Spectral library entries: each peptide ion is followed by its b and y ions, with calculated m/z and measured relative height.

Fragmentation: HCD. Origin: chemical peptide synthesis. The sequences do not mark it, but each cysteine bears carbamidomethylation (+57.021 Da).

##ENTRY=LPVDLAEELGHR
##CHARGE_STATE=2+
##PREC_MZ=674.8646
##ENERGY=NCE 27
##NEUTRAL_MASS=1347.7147
#peak_mz	Relative intensity	Annotation
175.119	7	y(1)
211.144	19	b(2)
310.213	8	b(3)
369.199	11	y(3)
425.239	22	b(4)
462.749	2	y(8)^2
482.283	10	y(4)
520.262	6	y(9)^2
538.324	9	b(5)
569.796	9	y(10)^2
609.361	5	b(6)
611.326	11	y(5)
618.323	100	y(11)^2
738.403	3	b(7)
740.369	19	y(6)
811.406	34	y(7)
867.446	4	b(8)
924.490	14	y(8)
980.530	2	b(9)
1037.551	1	b(10)
1039.517	28	y(9)
1138.585	19	y(10)
1174.610	2	b(11)
1235.638	3	y(11)

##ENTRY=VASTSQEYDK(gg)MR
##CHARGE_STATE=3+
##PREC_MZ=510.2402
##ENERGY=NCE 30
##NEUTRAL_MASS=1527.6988
#peak_mz	Relative intensity	Annotation
171.113	63	b(2)
175.119	35	y(1)
258.145	7	b(3)
306.159	26	y(2)
332.166	4	y(4)^2
359.193	6	b(4)
413.697	12	y(5)^2
446.225	2	b(5)
542.248	11	y(7)^2
548.297	36	y(3)
585.764	33	y(8)^2
636.288	16	y(9)^2
663.324	86	y(4)
679.804	34	y(10)^2
703.326	5	b(7)
715.322	21	y(11)^2
826.388	100	y(5)
955.430	76	y(6)
1083.489	18	y(7)
1170.521	23	y(8)

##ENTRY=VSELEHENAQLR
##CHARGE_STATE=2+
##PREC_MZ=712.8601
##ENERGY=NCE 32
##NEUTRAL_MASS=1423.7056
#peak_mz	Relative intensity	Annotation
175.119	20	y(1)
187.108	13	b(2)
288.203	8	y(2)
316.150	28	b(3)
416.262	10	y(3)
429.234	10	b(4)
434.225	65	y(7)^2
487.299	13	y(4)
498.746	13	y(8)^2
555.289	33	y(9)^2
558.277	5	b(5)
601.342	47	y(5)
619.810	25	y(10)^2
663.326	67	y(11)^2
695.336	17	b(6)
730.384	72	y(6)
824.378	8	b(7)
867.443	100	y(7)
938.421	3	b(8)
996.486	58	y(8)
1009.458	5	b(9)
1109.570	18	y(9)
1137.517	5	b(10)
1238.612	8	y(10)
1325.644	5	y(11)

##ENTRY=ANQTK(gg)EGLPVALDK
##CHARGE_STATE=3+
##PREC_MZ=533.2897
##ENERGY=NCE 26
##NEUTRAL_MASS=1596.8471
#peak_mz	Relative intensity	Annotation
147.113	2	y(1)
186.087	7	b(2)
262.140	3	y(2)
314.146	4	b(3)
321.695	69	y(6)^2
375.224	3	y(3)
378.237	1	y(7)^2
415.194	4	b(4)
422.201	2	b(7)^2
446.261	13	y(4)
478.743	5	b(8)^2
527.270	1	b(9)^2
545.329	7	y(5)
592.338	3	y(10)^2
642.382	100	y(6)
642.862	7	y(11)^2
657.331	2	b(5)
706.891	2	y(12)^2
726.378	1	b(13)^2
755.466	2	y(7)
763.912	1	y(13)^2
786.374	2	b(6)
812.488	7	y(8)
843.396	9	b(7)
941.530	4	y(9)
956.480	11	b(8)

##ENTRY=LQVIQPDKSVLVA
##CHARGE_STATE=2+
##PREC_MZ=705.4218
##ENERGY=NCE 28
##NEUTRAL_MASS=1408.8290
#peak_mz	Relative intensity	Annotation
189.123	38	y(2)
242.150	100	b(2)
302.207	6	y(3)
341.218	90	b(3)
454.302	27	b(4)
505.287	11	b(9)^2
554.822	19	b(10)^2
582.361	31	b(5)
611.364	17	b(11)^2
616.403	2	y(6)
660.898	5	b(12)^2
828.483	44	y(8)
922.536	2	b(8)
956.541	11	y(9)
1009.568	8	b(9)
1069.625	17	y(10)
1108.636	36	b(10)
1168.694	18	y(11)
1221.720	43	b(11)

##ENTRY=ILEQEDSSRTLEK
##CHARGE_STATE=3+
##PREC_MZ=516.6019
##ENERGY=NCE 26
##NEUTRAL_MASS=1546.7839
#peak_mz	Relative intensity	Annotation
147.113	2	y(1)
227.175	17	b(2)
276.155	1	y(2)
356.218	1	b(3)
410.730	2	y(7)^2
468.243	2	y(8)^2
532.765	4	y(9)^2
596.794	14	y(10)^2
661.315	100	y(11)^2
717.857	48	y(12)^2
1064.522	1	y(9)

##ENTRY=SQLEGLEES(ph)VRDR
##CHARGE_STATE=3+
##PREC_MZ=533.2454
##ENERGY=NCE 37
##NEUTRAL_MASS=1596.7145
#peak_mz	Relative intensity	Annotation
175.119	67	y(1)
216.098	100	b(2)
273.161	7	y(4)^2
290.146	8	y(2)
329.182	9	b(3)
886.415	6	b(8)

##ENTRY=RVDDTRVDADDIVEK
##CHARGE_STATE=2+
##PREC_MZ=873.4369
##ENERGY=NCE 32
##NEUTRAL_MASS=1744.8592
#peak_mz	Relative intensity	Annotation
276.155	7	y(2)
371.204	36	b(3)
375.224	7	y(3)
479.241	14	b(8)^2
486.231	100	b(4)
488.308	14	y(4)
572.273	36	b(10)^2
603.335	21	y(5)
629.787	86	b(11)^2
686.329	21	b(12)^2
735.863	36	b(13)^2
789.399	21	y(7)
800.384	57	b(14)^2
957.475	14	b(8)
1143.539	14	b(10)
1260.643	57	y(11)
1375.670	21	y(12)

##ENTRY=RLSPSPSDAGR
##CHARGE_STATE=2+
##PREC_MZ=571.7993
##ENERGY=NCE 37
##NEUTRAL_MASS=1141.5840
#peak_mz	Relative intensity	Annotation
175.119	31	y(1)
232.140	3	y(2)
270.192	3	b(2)
301.648	3	y(6)^2
303.178	100	y(3)
357.224	7	b(3)
393.691	2	y(8)^2
418.204	2	y(4)
505.237	1	y(5)
541.309	22	b(5)
602.289	14	y(6)
689.321	6	y(7)
725.394	6	b(7)
786.374	23	y(8)
840.421	92	b(8)
873.406	27	y(9)
911.458	7	b(9)
968.480	13	b(10)
986.490	26	y(10)